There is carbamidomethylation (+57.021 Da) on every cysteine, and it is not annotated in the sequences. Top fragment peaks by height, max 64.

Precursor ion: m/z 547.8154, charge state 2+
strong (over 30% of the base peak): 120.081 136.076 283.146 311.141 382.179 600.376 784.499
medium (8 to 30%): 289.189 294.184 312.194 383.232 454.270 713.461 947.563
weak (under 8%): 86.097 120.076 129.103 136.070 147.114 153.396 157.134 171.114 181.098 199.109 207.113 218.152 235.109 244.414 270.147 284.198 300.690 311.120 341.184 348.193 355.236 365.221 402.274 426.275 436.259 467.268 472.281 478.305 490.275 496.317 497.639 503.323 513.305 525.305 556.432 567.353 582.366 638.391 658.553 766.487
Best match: FYAIPTIAAK - very high, 99%
Modifications: none
Monoisotopic mass: 1093.6172 Da
Error: -0.9 ppm
Bond coverage: 9 of 9
Labelled peaks: imm. L/I = 86.10; imm. F = 120.08; y1-H2O = 129.10; imm. Y = 136.08; y1 = 147.11; int PT-CO = 171.11; int PT-H2O = 181.10; int PT = 199.11; int YA-CO = 207.11; y2 = 218.15; int YA = 235.11; a2 = 283.15; y3 = 289.19; int IPT-H2O = 294.18; y6^2 = 300.69; b2 = 311.14; int IPT = 312.19; int YAI = 348.19; b3 = 382.18; int AIPT = 383.23; y4 = 402.27; int PTIAA = 454.27; y5 = 503.32; y6-H2O = 582.37; y6 = 600.38; y7 = 713.46; y8-H2O = 766.49; y8 = 784.50; y9 = 947.56

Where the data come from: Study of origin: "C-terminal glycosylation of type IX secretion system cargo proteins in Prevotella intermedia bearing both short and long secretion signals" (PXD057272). The analysed material came from Prevotella intermedia ATCC 25611 = DSM 20706. Sample conditions: strain: ATCC 25611; medium: brain-heart infusion and tryptic soy broth with hemin, vitamin K and cysteine; time: 24 h growth. Enzyme used for proteolysis: trypsin. MS/MS acquired on Orbitrap Fusion Lumos.